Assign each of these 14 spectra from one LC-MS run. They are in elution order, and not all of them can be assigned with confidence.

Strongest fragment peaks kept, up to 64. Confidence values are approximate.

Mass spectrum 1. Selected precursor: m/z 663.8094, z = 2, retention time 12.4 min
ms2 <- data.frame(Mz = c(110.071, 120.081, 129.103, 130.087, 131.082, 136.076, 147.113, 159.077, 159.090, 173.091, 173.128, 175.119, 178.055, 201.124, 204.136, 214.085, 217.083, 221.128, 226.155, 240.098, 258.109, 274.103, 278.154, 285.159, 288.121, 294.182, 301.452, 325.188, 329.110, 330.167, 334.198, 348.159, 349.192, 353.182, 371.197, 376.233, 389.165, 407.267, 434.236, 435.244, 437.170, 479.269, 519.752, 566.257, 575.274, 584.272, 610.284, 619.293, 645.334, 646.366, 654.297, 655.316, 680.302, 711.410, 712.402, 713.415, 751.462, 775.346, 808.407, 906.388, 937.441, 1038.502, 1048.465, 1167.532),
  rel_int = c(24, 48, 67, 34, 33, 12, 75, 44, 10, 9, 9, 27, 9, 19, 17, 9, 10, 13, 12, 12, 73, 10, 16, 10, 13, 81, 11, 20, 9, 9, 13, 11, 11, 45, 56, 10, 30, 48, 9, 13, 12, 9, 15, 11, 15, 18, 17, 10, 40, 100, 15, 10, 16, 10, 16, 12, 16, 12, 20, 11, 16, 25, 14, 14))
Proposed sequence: SAETEKEMAAMK with an M+1 precursor
Match confidence: confident, 99%
Ion assignments: [(129.10, "y1-H2O"), (130.09, "y1-NH3"), (131.08, "a2"), (147.11, "y1"), (159.08, "b2"), (278.15, "y2"), (288.12, "b3"), (349.19, "y3"), (389.17, "b4"), (519.75, "y9(2+)"), (575.27, "y10-H2O(2+)"), (584.27, "y10(2+)"), (654.30, "parent-H2O(2+)"), (680.30, "y6"), (775.35, "b7"), (808.41, "y7"), (906.39, "b8"), (937.44, "y8"), (1038.50, "y9"), (1048.47, "b10"), (1167.53, "y10")]

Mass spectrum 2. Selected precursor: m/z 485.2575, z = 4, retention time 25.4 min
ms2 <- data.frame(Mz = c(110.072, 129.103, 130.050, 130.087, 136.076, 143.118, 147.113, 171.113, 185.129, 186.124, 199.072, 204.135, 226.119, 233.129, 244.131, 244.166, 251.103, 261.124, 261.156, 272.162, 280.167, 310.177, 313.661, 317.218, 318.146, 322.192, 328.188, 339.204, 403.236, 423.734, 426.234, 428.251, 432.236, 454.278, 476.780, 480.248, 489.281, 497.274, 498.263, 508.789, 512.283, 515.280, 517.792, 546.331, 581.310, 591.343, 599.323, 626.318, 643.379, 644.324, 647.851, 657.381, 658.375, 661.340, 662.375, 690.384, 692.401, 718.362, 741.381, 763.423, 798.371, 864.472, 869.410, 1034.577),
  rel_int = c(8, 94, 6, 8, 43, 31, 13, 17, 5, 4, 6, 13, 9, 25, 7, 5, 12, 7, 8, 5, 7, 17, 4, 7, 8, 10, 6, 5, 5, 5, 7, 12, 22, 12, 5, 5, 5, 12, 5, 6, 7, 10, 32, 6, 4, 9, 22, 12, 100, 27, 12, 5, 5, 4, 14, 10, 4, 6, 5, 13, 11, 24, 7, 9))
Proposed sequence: DKLASEPYGITTAHHLGK
Match confidence: confident, 99%
Ion assignments: [(110.07, "Imm-H"), (129.10, "y1-H2O"), (130.09, "y1-NH3"), (136.08, "Imm-Y"), (143.12, "internal-GI-CO"), (147.11, "y1"), (171.11, "internal-GI"), (185.13, "internal-LA"), (186.12, "y2-H2O"), (204.14, "y2"), (226.12, "b2-H2O"), (233.13, "internal-PY-CO"), (244.13, "b2"), (261.12, "internal-PY"), (272.16, "internal-LAS"), (313.66, "b6-H2O(2+)"), (317.22, "y3"), (318.15, "internal-PYG"), (339.20, "b3-H2O"), (423.73, "y8-H2O(2+)"), (428.25, "b4"), (432.24, "y12(3+)"), (454.28, "y4"), (489.28, "y9(2+)"), (497.27, "b5-H2O"), (508.79, "y10-H2O(2+)"), (515.28, "b5"), (517.79, "y10(2+)"), (591.34, "y5"), (599.32, "y11(2+)"), (626.32, "b6-H2O"), (644.32, "b6"), (647.85, "y12(2+)"), (662.38, "y6"), (741.38, "b7"), (763.42, "y7"), (864.47, "y8"), (1034.58, "y10")]

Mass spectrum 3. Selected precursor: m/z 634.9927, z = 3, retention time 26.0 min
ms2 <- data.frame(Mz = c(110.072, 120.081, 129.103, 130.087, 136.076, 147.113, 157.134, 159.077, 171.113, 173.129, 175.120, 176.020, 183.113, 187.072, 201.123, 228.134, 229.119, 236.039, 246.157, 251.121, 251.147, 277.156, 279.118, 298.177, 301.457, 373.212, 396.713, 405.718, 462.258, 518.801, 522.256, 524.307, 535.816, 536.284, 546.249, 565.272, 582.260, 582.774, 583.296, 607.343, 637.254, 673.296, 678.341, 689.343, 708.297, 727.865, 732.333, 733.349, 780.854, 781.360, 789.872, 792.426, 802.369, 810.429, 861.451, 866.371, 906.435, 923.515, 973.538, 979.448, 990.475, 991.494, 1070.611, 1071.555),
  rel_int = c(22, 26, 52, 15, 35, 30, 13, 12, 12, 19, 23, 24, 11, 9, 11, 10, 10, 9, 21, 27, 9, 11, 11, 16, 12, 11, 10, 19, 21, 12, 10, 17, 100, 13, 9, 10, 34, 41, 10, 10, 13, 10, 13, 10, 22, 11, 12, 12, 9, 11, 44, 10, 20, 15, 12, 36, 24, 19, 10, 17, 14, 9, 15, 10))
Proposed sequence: KLMHQTALLGTAM[+15.9949]EDAR with an M+1 precursor
Match confidence: fairly confident, 90%
Ion assignments: [(110.07, "Imm-H"), (175.12, "y1"), (246.16, "y2"), (396.71, "b7-H2O(2+)"), (405.72, "b7(2+)"), (462.26, "b8(2+)"), (518.80, "b9(2+)"), (637.25, "y5"), (708.30, "y6"), (792.43, "b7-H2O"), (802.37, "y8-CH4SO"), (810.43, "b7"), (866.37, "y8"), (923.52, "b8"), (979.45, "y9")]

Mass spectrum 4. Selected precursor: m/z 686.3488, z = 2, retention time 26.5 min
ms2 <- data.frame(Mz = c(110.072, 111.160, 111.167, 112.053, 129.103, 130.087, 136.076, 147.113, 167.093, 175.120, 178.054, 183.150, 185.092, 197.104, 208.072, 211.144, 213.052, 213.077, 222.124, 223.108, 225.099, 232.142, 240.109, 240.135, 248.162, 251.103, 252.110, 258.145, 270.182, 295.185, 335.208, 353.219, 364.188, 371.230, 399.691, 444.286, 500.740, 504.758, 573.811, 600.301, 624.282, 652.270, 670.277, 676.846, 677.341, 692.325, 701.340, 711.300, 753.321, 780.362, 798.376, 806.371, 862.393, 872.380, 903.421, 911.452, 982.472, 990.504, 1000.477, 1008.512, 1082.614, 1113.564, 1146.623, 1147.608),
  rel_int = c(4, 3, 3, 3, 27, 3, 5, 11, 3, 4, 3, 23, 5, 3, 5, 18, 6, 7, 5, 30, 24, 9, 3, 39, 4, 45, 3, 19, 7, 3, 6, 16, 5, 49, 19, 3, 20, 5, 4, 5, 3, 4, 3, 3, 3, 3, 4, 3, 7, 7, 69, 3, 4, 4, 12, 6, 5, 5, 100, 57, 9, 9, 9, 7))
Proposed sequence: EKIPPNWEETK with an M+1 precursor
Match confidence: fairly confident, 90%
Ion assignments: [(129.10, "y1-H2O"), (130.09, "y1-NH3"), (147.11, "y1"), (240.14, "b2-H2O"), (248.16, "y2"), (258.15, "b2"), (353.22, "b3-H2O"), (371.23, "b3"), (500.74, "y8(2+)"), (624.28, "internal-PPNWE"), (676.85, "parent-H2O(2+)"), (677.34, "parent-NH3(2+)"), (692.33, "y5"), (753.32, "internal-PPNWEE"), (806.37, "y6"), (903.42, "y7"), (982.47, "y8-H2O"), (1000.48, "y8"), (1113.56, "y9")]

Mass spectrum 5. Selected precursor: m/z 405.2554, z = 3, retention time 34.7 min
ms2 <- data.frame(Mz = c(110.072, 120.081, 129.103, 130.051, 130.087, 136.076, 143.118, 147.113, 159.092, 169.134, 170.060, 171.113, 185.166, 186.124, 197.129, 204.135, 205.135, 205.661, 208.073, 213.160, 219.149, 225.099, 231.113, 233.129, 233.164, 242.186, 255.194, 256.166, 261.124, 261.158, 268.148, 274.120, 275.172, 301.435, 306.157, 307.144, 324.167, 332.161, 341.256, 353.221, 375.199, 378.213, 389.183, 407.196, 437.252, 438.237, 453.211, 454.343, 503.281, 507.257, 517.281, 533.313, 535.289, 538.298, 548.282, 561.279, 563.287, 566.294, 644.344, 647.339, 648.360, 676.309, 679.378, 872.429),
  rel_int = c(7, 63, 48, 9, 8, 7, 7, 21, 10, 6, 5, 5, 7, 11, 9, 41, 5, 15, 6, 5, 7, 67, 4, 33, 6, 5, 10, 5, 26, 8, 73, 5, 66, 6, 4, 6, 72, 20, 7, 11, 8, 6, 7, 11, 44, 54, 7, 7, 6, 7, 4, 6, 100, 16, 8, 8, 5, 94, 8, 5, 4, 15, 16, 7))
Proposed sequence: KLVLLGESAVGK
Match confidence: leaning, 75%
Ion assignments: [(129.10, "y1-H2O"), (130.09, "y1-NH3"), (147.11, "y1"), (186.12, "y2-H2O"), (204.14, "y2"), (242.19, "b2"), (341.26, "b3"), (437.25, "y9(2+)"), (454.34, "b4"), (647.34, "y7")]

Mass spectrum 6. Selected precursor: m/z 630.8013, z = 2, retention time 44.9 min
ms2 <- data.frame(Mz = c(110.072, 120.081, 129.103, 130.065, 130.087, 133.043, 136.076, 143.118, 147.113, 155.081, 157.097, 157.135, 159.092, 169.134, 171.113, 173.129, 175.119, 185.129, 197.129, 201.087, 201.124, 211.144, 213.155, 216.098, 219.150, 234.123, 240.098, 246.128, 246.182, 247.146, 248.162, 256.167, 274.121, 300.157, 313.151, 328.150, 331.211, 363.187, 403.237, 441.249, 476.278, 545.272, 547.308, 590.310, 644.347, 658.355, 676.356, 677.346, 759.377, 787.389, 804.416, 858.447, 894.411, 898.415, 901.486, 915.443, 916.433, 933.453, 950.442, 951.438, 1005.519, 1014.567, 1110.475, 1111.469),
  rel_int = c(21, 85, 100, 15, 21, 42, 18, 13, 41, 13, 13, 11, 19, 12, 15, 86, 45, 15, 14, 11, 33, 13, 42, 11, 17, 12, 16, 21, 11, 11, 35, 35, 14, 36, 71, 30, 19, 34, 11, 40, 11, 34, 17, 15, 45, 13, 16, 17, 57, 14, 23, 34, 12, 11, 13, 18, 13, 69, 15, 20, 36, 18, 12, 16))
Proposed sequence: [+27.9949]-DAIEQEAIDTK
Match confidence: leaning, 80%
Ion assignments: [(129.10, "y1-H2O"), (130.09, "y1-NH3"), (147.11, "y1"), (248.16, "y2"), (300.16, "a3"), (328.15, "b3"), (363.19, "y3"), (476.28, "y4"), (547.31, "y5"), (676.36, "y6"), (787.39, "y7-NH3"), (804.42, "y7"), (898.42, "b8"), (915.44, "y8-H2O"), (916.43, "y8-NH3"), (933.45, "y8")]

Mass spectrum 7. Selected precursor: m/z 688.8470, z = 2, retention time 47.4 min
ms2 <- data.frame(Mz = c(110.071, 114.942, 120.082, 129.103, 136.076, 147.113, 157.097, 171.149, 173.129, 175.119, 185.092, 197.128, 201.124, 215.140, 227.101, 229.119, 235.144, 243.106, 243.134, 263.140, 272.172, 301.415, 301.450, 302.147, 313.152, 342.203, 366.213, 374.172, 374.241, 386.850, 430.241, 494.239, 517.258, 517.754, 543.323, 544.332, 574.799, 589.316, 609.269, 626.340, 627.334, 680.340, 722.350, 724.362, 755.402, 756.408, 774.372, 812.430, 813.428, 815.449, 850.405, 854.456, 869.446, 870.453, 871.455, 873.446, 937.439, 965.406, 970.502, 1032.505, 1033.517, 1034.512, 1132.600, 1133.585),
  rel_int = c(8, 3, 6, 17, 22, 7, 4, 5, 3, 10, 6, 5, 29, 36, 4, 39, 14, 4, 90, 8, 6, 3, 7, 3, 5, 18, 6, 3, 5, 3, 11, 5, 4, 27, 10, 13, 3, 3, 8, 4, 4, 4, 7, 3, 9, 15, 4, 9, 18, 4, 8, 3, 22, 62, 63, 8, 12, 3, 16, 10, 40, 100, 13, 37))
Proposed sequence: DLLPSGAIDAM[+15.9949]TR with an M+1 precursor
Match confidence: confident, 99%
Ion assignments: [(175.12, "y1"), (201.12, "a2"), (229.12, "b2"), (313.15, "internal-PSGA"), (342.20, "b3"), (430.24, "y4-CH4SO"), (494.24, "y4"), (517.75, "y10(2+)"), (609.27, "y5"), (722.35, "y6"), (850.41, "y8"), (873.45, "y9-CH4SO"), (937.44, "y9"), (970.50, "y10-CH4SO")]

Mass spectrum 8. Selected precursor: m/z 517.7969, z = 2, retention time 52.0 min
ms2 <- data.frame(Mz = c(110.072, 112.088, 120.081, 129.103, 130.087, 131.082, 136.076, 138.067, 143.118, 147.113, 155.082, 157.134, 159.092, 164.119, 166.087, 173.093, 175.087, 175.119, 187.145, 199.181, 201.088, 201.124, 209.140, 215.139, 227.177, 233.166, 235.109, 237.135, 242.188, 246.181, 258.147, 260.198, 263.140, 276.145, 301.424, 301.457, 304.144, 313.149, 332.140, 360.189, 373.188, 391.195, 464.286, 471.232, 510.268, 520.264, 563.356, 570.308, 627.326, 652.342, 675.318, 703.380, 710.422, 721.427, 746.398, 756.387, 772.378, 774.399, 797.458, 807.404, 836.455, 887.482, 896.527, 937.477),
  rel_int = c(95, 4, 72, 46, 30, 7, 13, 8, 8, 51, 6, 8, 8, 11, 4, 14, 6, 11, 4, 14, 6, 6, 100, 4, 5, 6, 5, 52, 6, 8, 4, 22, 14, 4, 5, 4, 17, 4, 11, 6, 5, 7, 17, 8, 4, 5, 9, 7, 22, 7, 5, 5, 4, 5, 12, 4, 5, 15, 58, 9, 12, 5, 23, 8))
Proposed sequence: HVSFVGFLK with an M+1 precursor
Match confidence: confident, 99%
Ion assignments: [(110.07, "Imm-H"), (120.08, "Imm-F"), (129.10, "y1-H2O"), (130.09, "y1-NH3"), (147.11, "y1"), (209.14, "a2"), (235.11, "internal-SF"), (237.14, "b2"), (242.19, "y2-H2O"), (260.20, "y2"), (464.29, "y4"), (471.23, "b4"), (563.36, "y5"), (570.31, "b5"), (627.33, "b6"), (710.42, "y6"), (746.40, "a7"), (756.39, "b7-H2O"), (774.40, "b7"), (797.46, "y7"), (887.48, "b8"), (896.53, "y8")]

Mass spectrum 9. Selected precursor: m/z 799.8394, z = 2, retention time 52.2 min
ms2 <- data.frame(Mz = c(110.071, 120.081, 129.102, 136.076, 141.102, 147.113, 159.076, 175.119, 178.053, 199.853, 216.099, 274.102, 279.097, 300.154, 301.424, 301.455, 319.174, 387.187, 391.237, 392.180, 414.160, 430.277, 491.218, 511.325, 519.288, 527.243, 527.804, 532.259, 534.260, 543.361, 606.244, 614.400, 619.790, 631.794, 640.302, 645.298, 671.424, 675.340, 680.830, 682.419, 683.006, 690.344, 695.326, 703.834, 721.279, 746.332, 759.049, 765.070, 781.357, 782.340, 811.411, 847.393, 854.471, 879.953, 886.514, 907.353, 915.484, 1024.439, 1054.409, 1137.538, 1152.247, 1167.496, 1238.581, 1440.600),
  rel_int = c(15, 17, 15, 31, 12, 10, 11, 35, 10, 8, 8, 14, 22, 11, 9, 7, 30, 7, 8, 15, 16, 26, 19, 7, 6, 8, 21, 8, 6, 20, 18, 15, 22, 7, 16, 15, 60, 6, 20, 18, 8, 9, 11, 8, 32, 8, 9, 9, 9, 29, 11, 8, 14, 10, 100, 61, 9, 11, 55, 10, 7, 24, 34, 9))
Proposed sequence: SASGELFWDDGD[+57.0215]SR
Match confidence: tentative, 40%
Ion assignments: [(120.08, "Imm-F"), (159.08, "b2"), (175.12, "y1"), (216.10, "internal-ASG"), (274.10, "internal-SGE"), (300.15, "internal-GEL"), (387.19, "internal-SGEL"), (414.16, "b5-H2O"), (491.22, "y4"), (527.24, "b6-H2O"), (606.24, "y5"), (721.28, "y6"), (907.35, "y7"), (1054.41, "y8"), (1167.50, "y9"), (1440.60, "y12")]

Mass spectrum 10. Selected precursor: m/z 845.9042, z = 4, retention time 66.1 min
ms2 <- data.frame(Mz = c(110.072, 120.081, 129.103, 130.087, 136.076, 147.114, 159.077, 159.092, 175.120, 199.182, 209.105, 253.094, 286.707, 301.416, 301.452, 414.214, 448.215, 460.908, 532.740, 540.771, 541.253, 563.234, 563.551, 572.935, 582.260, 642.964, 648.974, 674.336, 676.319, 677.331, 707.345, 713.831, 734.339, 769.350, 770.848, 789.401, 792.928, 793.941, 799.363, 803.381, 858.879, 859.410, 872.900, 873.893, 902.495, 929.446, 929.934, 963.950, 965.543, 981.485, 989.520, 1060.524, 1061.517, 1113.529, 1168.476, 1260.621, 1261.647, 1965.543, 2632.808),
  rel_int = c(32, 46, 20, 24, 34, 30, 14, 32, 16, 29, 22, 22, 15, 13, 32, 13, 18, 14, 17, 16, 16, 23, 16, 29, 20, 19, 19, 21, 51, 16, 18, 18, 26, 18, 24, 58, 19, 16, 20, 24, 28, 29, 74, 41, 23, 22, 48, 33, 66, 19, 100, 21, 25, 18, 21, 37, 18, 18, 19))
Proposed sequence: NDQHIVSTHGHQADGFISSSN[+0.9840]GVSLLLDEGDK with an M+2 precursor
Match confidence: fairly confident, 90%
Ion assignments: [(110.07, "Imm-H"), (120.08, "Imm-F"), (129.10, "y1-H2O"), (130.09, "y1-NH3"), (147.11, "y1"), (448.22, "b8(2+)"), (563.23, "y5"), (582.26, "b16(3+)"), (648.97, "b18(3+)"), (674.34, "y13(2+)"), (676.32, "y6"), (707.35, "b6"), (770.85, "b14(2+)"), (789.40, "y7"), (799.36, "b15(2+)"), (872.90, "b16(2+)"), (902.50, "y8"), (929.45, "b17(2+)"), (963.95, "b18-H2O(2+)"), (989.52, "y9"), (1260.62, "y12")]

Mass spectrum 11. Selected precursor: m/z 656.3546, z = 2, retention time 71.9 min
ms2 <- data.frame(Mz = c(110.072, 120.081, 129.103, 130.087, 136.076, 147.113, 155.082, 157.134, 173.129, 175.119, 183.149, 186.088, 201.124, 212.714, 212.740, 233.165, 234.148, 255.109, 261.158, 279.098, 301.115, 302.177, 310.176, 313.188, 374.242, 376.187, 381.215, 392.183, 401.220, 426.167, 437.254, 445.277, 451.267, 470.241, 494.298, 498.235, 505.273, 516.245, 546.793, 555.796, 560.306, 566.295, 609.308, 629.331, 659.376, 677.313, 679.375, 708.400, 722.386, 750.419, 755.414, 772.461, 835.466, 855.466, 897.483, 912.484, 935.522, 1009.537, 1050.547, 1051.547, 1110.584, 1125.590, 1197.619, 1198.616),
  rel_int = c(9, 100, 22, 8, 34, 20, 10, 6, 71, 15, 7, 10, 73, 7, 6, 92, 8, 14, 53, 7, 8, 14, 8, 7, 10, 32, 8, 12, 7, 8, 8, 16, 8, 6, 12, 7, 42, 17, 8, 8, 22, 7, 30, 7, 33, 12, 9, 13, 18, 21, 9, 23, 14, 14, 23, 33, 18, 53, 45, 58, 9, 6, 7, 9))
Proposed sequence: LFDYLVDAINK with an M+1 precursor
Match confidence: confident, 99%
Ion assignments: [(120.08, "Imm-F"), (129.10, "y1-H2O"), (130.09, "y1-NH3"), (136.08, "Imm-Y"), (147.11, "y1"), (233.17, "a2"), (261.16, "b2"), (374.24, "y3"), (376.19, "b3"), (392.18, "internal-DYL"), (426.17, "internal-FDY"), (445.28, "y4"), (560.31, "y5"), (659.38, "y6"), (772.46, "y7"), (935.52, "y8"), (1050.55, "b9"), (1051.55, "b9 iso1"), (1197.62, "y10"), (1198.62, "y10 iso1")]

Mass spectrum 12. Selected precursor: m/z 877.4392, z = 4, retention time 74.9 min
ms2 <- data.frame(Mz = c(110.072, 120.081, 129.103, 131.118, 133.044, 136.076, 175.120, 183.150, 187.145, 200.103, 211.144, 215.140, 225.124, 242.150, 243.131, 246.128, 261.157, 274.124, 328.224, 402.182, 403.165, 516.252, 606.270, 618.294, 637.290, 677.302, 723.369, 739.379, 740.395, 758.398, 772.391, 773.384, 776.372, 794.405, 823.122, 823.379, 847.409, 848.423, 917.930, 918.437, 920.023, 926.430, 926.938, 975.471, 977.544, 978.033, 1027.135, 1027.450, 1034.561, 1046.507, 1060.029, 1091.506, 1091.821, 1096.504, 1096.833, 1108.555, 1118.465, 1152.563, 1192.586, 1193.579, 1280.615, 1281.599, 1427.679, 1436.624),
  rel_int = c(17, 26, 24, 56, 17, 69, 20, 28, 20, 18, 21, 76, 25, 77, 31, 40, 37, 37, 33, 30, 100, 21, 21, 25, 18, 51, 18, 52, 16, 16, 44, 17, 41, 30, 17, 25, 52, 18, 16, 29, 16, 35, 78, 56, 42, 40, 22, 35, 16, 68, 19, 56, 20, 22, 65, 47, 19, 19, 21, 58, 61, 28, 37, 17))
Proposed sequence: YLGPN[+0.9840]GFGGVQISPPSESIVVTNPWHPWWQR
Match confidence: tentative, 40%
Ion assignments: [(110.07, "Imm-H"), (120.08, "Imm-F"), (136.08, "Imm-Y"), (175.12, "y1"), (739.38, "y18(3+)"), (772.39, "y5"), (794.41, "y12-H2O(2+)"), (1060.03, "y17(2+)"), (1091.51, "b11"), (1108.56, "y18(2+)"), (1192.59, "y8")]

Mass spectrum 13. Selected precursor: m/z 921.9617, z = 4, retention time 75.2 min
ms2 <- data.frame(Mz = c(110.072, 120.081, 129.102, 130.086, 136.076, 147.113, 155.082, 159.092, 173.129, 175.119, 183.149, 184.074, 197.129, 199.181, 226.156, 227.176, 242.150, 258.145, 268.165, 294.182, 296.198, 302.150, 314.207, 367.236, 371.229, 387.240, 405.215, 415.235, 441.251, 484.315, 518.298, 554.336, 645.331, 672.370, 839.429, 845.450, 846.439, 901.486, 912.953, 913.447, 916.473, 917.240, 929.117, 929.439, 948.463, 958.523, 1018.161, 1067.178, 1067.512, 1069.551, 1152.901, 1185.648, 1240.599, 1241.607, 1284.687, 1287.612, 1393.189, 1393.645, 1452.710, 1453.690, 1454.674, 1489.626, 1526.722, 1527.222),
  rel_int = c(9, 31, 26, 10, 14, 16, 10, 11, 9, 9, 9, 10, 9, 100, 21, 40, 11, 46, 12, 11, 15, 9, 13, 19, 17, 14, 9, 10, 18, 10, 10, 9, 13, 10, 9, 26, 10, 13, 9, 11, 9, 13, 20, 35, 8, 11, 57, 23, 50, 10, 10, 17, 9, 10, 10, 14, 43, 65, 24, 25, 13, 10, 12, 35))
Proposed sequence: LISAVFPGIPDHLDAAVEC[+57.0215]PKPDC[+57.0215]PN[+0.9840]DTVIFFK with an M+1 precursor
Match confidence: leaning, 80%
Not ruled out: LISAVFPGIPDHLDAAVEC[+57.0215]PKPDC[+57.0215]PNDTVIFFK with an M+2 precursor (doubtful, 10%)
A deamidated peptide is hard to tell from a heavier isotope of the unmodified one.
Ion assignments for the leading candidate: [(110.07, "Imm-H"), (120.08, "Imm-F"), (129.10, "y1-H2O"), (130.09, "y1-NH3"), (147.11, "y1"), (155.08, "internal-PG"), (199.18, "a2"), (226.16, "internal-PK"), (227.18, "b2"), (242.15, "internal-AAV"), (258.15, "internal-SAV"), (268.17, "internal-PGI"), (294.18, "y2"), (296.20, "b3-H2O"), (302.15, "internal-FPG"), (314.21, "b3"), (367.24, "b4-H2O"), (371.23, "internal-ISAV"), (405.22, "internal-SAVF"), (415.24, "internal-AVFP"), (441.25, "y3"), (484.32, "b5"), (554.34, "y4"), (929.44, "y24(3+)"), (1067.51, "y28(3+)"), (1241.61, "y10"), (1287.61, "y22(2+)"), (1393.65, "y24(2+)"), (1453.69, "y12"), (1527.22, "y27(2+)")]

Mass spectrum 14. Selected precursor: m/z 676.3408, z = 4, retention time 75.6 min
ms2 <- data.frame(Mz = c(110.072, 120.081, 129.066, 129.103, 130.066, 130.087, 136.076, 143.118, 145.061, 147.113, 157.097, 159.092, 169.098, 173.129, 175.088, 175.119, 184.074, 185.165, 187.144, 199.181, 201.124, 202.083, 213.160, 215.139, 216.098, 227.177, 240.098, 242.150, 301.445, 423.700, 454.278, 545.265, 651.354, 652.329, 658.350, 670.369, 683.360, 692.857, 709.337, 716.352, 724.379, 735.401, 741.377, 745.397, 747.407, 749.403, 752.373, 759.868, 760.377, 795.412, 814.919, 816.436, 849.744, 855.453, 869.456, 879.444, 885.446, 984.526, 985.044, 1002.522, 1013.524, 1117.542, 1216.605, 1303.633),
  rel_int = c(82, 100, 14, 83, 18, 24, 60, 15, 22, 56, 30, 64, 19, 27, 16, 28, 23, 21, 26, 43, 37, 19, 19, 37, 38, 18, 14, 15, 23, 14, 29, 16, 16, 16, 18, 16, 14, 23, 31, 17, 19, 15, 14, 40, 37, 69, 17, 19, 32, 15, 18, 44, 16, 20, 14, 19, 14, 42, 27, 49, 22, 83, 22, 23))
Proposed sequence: VGSIFHTIEQASGASVDWAYQHGIK with an M+1 precursor
Match confidence: confident, 99%
Ion assignments: [(110.07, "Imm-H"), (120.08, "Imm-F"), (129.07, "internal-GA"), (129.10, "a2"), (130.09, "y1-NH3"), (136.08, "Imm-Y"), (145.06, "internal-GS"), (147.11, "y1"), (157.10, "b2"), (159.09, "Imm-W"), (173.13, "internal-SI-CO"), (187.14, "internal-TI-CO"), (201.12, "internal-SI"), (215.14, "internal-TI"), (216.10, "internal-ASG"), (454.28, "y4"), (652.33, "y11(2+)"), (716.35, "y13(2+)"), (724.38, "b7-H2O"), (745.40, "y6"), (759.87, "y14(2+)"), (816.44, "y7"), (984.53, "b9"), (1002.52, "y8"), (1117.54, "y9"), (1216.61, "y10"), (1303.63, "y11")]

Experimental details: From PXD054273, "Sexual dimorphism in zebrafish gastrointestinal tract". This sample is of Danio rerio origin. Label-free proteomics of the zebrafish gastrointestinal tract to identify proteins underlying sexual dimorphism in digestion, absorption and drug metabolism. Recorded for this sample: material: gastrointestinal tract. Cleavage enzyme: trypsin. The spectra come from Q Exactive HF, and fragmentation was by HCD.